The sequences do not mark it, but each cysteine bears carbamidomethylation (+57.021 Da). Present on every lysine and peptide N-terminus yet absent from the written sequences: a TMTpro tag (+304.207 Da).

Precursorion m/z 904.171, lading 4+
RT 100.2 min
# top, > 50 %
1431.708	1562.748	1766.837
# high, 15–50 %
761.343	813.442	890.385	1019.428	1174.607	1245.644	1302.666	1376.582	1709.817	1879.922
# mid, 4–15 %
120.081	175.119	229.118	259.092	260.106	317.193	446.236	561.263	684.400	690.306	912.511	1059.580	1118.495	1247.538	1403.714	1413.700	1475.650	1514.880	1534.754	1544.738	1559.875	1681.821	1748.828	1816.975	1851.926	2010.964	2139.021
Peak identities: immonium F = 120.081, y1 = 175.119, int. EV = 229.118, int. EE = 259.092, int. MQ = 260.106, y3 = 317.193, y4 = 446.236, y5 = 561.263, b3 = 684.400, y6 = 690.306, y7 = 761.343, b4 = 813.442, y8 = 890.385, b5 = 912.511, y9 = 1019.428, b6 = 1059.580, y10 = 1118.495, b7 = 1174.607, b8 = 1245.644, y11 = 1247.538, b9 = 1302.666, y12 = 1376.582, a10 = 1403.714, b10-H2O = 1413.700, b10 = 1431.708, y13 = 1475.650, a11 = 1534.754, b11-H2O = 1544.738, b11 = 1562.748, a12 = 1681.821, b12 = 1709.817, b13-H2O = 1748.828, b13 = 1766.837, a14 = 1851.926, b14 = 1879.922, b15 = 2010.964, b16 = 2139.021
Interpretation: LEHEVFDAGEMFGIMQVEEVEEAEDEAAR
How sure: very strong
Could also be: n/a
Modifications: only the fixed ones
Elemental formula: C149[13C]7H238N36[15N]2O56S2
Calculated mass: 3612.6561 Da
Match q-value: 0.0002
Protein match: Tubulin tyrosine ligase like 12 (Ttll12, D4A1Q9)
Residues: 100-128
Species: Rattus norvegicus

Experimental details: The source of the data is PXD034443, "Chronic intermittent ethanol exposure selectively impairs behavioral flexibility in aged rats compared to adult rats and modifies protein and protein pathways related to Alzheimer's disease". Source organism: Rattus norvegicus. Sample conditions: material: hippocampus; time: young adult (8 weeks old at start); tmt mix: ethanol gavage and water gavage rats; fraction: 13. Proteins were proteolysed with trypsin. Measured on Q Exactive HF.